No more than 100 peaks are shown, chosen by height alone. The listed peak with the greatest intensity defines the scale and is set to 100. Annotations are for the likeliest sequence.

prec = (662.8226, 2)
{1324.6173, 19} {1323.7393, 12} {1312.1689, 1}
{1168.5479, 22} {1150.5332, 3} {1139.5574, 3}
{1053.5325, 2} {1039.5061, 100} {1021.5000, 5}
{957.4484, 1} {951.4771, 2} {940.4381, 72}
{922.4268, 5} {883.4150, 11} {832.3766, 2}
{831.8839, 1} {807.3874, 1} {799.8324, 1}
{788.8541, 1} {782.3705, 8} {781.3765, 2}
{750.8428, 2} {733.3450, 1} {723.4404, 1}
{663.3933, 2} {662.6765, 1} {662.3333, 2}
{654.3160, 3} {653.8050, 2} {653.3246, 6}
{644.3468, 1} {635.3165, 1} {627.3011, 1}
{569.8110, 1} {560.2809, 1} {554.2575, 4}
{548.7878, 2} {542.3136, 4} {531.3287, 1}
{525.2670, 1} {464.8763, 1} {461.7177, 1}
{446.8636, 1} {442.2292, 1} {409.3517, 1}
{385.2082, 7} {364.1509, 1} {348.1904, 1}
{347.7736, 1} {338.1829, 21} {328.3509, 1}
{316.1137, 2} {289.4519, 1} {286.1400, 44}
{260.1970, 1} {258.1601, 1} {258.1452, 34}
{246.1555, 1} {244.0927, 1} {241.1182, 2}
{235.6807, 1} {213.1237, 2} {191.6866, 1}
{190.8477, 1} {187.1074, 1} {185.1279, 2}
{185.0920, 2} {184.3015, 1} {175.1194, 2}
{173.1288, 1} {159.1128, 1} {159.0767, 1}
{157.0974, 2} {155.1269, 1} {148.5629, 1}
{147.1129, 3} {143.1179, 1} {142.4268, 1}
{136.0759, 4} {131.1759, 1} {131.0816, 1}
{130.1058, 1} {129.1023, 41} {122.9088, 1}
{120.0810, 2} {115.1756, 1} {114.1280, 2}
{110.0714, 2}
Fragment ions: 175.1194 -> y1 | 338.1829 -> y2 | 554.2575 -> y4 | 653.3246 -> y5 | 782.3705 -> y6 | 883.4150 -> y7 | 940.4381 -> y8 | 1039.5061 -> y9 | 1168.5479 -> y10 | 157.0974 -> b1 | 286.1400 -> b2 | 385.2082 -> b3 | 442.2292 -> b4 | 1150.5332 -> b10 | 635.3165 -> y5-H2O | 922.4268 -> y8-H2O | 461.7177 -> y8-H2O^2+ | 1021.5000 -> y9-H2O | 525.2670 -> b5-H2O | 129.1023 -> a1 | 258.1452 -> a2 | 654.3160 -> precursor-NH3^2+ | 131.0816 -> int GT-CO | 159.0767 -> int GT | 136.0759 -> Y immonium | 130.1058 -> a1 13C
Possible identities:
1. (+57.02)-VEVGTEVTDYR | 0.80
Neutral mass: 1323.631 Da

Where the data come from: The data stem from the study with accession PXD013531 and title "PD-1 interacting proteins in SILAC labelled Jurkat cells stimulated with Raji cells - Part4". The sample was obtained from Homo sapiens. Protease used: trypsin. Data were collected on Orbitrap Fusion Lumos. Processing: isotope clusters collapsed and converted to charge 1; other peaks left as measured.